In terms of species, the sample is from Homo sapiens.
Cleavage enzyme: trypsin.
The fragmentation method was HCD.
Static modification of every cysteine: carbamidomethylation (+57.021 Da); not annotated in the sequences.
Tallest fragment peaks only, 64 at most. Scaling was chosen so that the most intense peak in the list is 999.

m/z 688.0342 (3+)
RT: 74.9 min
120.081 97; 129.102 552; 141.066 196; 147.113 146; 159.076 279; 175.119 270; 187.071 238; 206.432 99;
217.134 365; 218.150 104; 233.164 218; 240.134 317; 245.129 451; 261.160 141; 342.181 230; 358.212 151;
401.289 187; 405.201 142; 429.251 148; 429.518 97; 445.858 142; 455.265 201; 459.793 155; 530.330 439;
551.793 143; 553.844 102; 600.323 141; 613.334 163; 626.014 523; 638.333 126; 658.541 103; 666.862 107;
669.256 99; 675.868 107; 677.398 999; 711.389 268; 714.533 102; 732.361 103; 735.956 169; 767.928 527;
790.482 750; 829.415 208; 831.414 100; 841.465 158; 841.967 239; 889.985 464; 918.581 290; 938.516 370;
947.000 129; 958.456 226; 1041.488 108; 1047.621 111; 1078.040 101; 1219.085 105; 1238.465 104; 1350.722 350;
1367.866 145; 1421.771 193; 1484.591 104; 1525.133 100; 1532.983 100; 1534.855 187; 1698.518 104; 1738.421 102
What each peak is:
y1 +R: 175.119
y3 +LI: 401.289
y4 +E: 530.330
y5 +F: 677.398
y6 +L: 790.482
y7 +K: 918.581
y7++: 459.793
y8 +E: 1047.621
y11 +SSE: 1350.722
y11++: 675.868
y12 +A: 1421.771
y12++: 711.389
y13 +L: 1534.855
y13++: 767.928
y14++ +F: 841.465
y15++ +P: 889.985
y16++ +P: 938.516
y16+++: 626.014
b2 +GE: 187.071
b15++: 831.414
y11-H2O++: 666.862
a2: 159.076
internal PF-CO: 217.134
internal FL-CO: 233.164
internal PF: 245.129
internal FL: 261.160
internal PPF: 342.181
internal PFL: 358.212
internal PFLA: 429.251
internal PPFL: 455.265
internal PPFLAS: 613.334
imm. F: 120.081
y14++ iso1: 841.967
Leading candidate: GEPPFLASSEEKLFELIR
How sure: very strong
Chemical formula: C95H148N22O29
Intensity explained: 68%
Backbone bonds with an ion: 13 of 17
Protein: Serine/threonine-protein kinase 33 (STK33, Q9BYT3)
Residues: 319-336
Organism: Homo sapiens
Stretches of unproven order: G1-E2, S8-E10